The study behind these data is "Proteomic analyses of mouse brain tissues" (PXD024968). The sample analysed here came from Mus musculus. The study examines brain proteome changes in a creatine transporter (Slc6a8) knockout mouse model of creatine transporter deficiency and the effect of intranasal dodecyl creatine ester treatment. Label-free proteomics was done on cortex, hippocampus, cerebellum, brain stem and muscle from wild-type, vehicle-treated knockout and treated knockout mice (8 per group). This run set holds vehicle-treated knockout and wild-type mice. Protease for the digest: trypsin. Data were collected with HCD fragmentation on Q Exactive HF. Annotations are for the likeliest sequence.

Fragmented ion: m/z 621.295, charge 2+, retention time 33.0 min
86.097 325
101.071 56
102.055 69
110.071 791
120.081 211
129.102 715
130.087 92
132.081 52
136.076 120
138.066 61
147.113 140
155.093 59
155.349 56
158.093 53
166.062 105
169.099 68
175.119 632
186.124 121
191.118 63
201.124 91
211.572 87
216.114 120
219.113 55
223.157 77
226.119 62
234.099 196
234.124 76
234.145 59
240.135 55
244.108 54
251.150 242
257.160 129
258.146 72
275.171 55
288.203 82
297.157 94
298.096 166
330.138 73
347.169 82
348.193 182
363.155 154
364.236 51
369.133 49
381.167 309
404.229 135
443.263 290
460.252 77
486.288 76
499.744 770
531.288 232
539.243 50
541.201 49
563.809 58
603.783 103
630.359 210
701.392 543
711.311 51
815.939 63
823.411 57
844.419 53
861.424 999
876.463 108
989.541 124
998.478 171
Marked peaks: [(175.119, "y1"), (347.169, "y3"), (460.252, "y4"), (531.288, "y5"), (630.359, "y6"), (701.392, "y7"), (861.424, "y8"), (998.478, "y9"), (499.744, "y9^2+"), (244.108, "b2"), (381.167, "b3"), (541.201, "b4"), (711.311, "b6"), (158.093, "y1-NH3"), (330.138, "y3-NH3"), (363.155, "b3-H2O"), (216.114, "a2"), (298.096, "int HC[+57.0215]"), (369.133, "int HC[+57.0215]A"), (86.097, "Imm-L/I"), (110.071, "Imm-H")]
What it could be: {"GWHC[+57.0215]AVALGDR": 0.99}
PTMs: carbamidomethylation on C4 | Molecular formula: C53H80N18O15S | Theoretical neutral mass: 1240.5771 Da | Protein match: Kelch-like protein 31 (Klhl31, Q8BWA5) | Position in protein: 504-514 | Taxon: Mus musculus | Observed mass: 1240.575 Da | Residues whose order the peaks leave open: G1-W2, G9-D10